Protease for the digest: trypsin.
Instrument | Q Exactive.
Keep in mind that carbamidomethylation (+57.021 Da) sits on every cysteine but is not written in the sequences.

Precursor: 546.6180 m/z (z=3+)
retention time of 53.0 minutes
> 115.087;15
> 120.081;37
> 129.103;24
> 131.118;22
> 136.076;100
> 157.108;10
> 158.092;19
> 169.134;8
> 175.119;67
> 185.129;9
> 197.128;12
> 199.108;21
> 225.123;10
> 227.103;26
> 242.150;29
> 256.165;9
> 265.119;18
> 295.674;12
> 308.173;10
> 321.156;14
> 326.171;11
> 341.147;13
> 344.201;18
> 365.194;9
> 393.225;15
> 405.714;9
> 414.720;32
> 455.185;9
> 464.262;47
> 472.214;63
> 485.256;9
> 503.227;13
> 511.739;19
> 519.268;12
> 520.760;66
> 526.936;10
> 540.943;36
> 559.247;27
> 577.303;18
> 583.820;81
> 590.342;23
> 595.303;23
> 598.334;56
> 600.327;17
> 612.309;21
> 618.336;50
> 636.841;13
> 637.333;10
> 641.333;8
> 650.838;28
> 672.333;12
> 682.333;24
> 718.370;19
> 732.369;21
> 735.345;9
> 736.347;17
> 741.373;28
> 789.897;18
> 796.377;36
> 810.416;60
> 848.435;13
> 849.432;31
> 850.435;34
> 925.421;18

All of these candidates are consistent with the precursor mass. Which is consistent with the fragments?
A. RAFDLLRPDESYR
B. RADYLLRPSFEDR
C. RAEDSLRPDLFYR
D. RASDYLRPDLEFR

Candidate C: RAEDSLRPDLFYR.

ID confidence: confident, 99%
Assigned peaks:
mz,ion
136.076,Y immonium
583.820,y9²⁺
175.119,y1
520.760,b9²⁺
472.214,b4
810.416,y6
598.334,y4
120.081,F immonium
540.943,p-NH3³⁺
414.720,b7²⁺
650.838,b11²⁺
741.373,y12²⁺
559.247,b5
732.369,b12²⁺
158.092,y1-NH3
577.303,b10²⁺
321.156,y2-NH3
672.333,b6
326.171,PDL internal
157.108,y1-H2O
455.185,b4-NH3
405.714,y6²⁺
485.256,y3
641.333,y10²⁺